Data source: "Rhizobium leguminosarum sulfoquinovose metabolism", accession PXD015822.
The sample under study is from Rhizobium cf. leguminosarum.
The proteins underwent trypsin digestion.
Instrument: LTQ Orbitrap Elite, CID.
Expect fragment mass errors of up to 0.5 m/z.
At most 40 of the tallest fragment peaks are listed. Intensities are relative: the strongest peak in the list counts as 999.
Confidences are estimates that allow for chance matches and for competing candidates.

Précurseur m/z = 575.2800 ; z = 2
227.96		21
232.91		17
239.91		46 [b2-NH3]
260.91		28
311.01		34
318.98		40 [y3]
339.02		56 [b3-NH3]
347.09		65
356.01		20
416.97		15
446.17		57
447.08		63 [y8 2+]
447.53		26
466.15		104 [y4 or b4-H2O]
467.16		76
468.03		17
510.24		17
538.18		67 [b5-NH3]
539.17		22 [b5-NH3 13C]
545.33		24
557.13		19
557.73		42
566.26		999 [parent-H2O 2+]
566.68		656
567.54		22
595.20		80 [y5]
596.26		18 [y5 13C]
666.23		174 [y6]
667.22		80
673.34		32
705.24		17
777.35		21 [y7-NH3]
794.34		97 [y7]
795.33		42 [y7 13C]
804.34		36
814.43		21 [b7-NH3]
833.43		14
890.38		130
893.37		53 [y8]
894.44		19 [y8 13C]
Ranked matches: {"QQVQAEFGDK": 0.99}
Molecular formula: C49H76N14O18 | Theoretical neutral mass: 1148.5462 Da | Error: -0.7 ppm | Bond coverage: 5 of 9 | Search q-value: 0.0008 | Precursor neutral mass: 1148.545 Da